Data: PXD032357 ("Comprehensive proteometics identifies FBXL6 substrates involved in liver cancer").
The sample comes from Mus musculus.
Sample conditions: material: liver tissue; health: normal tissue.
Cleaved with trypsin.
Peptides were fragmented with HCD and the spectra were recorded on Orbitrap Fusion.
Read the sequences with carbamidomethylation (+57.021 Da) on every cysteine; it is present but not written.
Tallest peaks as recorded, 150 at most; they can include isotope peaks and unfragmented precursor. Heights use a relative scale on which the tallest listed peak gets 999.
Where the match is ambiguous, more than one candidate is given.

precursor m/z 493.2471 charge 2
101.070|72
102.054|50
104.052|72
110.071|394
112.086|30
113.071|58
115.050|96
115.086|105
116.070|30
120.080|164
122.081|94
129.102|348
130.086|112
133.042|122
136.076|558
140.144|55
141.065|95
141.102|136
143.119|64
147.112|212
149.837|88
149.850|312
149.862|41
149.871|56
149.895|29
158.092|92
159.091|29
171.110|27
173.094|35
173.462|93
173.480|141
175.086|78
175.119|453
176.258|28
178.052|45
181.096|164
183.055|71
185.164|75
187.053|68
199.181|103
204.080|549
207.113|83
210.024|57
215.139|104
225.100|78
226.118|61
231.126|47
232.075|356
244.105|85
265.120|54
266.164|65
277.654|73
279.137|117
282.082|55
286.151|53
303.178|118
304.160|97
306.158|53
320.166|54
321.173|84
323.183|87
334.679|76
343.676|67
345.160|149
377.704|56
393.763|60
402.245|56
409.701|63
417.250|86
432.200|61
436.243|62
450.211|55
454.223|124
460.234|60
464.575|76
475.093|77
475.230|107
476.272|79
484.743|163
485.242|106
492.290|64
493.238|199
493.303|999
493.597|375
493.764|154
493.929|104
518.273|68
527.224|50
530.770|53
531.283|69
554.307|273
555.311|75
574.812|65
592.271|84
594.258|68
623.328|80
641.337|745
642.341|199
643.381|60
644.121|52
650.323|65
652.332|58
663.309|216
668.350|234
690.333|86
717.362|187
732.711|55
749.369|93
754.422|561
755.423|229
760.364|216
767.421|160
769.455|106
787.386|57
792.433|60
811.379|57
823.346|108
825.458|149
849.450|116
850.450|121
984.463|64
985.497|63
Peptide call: CALSHLER (confidence 99%)
PTMs: only the fixed ones; Molecular formula: C40H68N14O13S; Calculated mass: 984.4811 Da; Precursor error: -1.5 ppm; Explained intensity: 32%; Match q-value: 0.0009; Precursor neutral mass: 984.480 Da
Fragment matches: 641.337 -> y5 | 754.422 -> y6 | 204.080 -> a2 | 175.119 -> y1 | 110.071 -> H immonium | 232.075 -> b2 | 554.307 -> y4 | 755.423 -> y6 iso1 | 642.341 -> y5 iso1 | 345.160 -> b3 | 825.458 -> y7 | 133.042 -> a1 | 304.160 -> y2 | 158.092 -> y1-NH3 | 417.250 -> y3 | 321.173 -> y5^2+ | 623.328 -> y5-H2O | 555.311 -> y4 iso1 | 277.654 -> y4^2+ | 811.379 -> b7 | 286.151 -> y2-H2O | 102.054 -> E immonium | 112.086 -> R-NH3 immonium